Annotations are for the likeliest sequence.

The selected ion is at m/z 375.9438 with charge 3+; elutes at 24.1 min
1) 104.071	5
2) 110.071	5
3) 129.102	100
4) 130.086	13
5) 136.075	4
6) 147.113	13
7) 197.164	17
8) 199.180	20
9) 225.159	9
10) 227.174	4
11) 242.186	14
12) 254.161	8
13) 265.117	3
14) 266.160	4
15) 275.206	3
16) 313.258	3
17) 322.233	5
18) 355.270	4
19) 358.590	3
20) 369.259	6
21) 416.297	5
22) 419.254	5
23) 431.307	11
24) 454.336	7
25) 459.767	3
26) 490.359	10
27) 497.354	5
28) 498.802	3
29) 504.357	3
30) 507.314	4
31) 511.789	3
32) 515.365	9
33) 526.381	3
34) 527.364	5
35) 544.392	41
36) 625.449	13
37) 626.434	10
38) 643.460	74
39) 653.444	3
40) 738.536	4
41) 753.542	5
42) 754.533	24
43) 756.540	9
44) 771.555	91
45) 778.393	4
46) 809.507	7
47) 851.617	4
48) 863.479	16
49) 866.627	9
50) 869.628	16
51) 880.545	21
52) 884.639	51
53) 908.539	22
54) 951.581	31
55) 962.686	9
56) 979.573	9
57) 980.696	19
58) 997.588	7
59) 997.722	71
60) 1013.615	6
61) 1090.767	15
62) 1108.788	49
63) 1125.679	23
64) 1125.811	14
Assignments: y1-18 = 129.102, y1-17 = 130.086, y1 = 147.113, int LL-28 = 199.180, b2-17 = 225.159, int LL = 227.174, b2 = 242.186, y2 = 275.206, y5(2+) = 322.233, b3 = 355.270, int VIR = 369.259, y3 = 431.307, int LLKV = 454.336, b8(2+) = 490.359, int KVIR = 497.354, y4-18 = 526.381, y4-17 = 527.364, y4 = 544.392, y5-17 = 626.434, y5 = 643.460, y6-17 = 754.533, y6 = 771.555, b7 = 851.617, y7 = 884.639, b8-17 = 962.686, y8-17 = 980.696, y8 = 997.722, precursor = 1125.811
Ranked matches: {"KLLKVIRKK": 0.99}
Monoisotopic mass: 1124.8121 Da
Precursor mass error: -2.3 ppm
Explained intensity: 64%
Neutral mass: 1124.810 Da
Residues whose order the peaks leave open: none

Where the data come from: Source species: Homo sapiens. Protease: none. The instrument used was Orbitrap Fusion Lumos.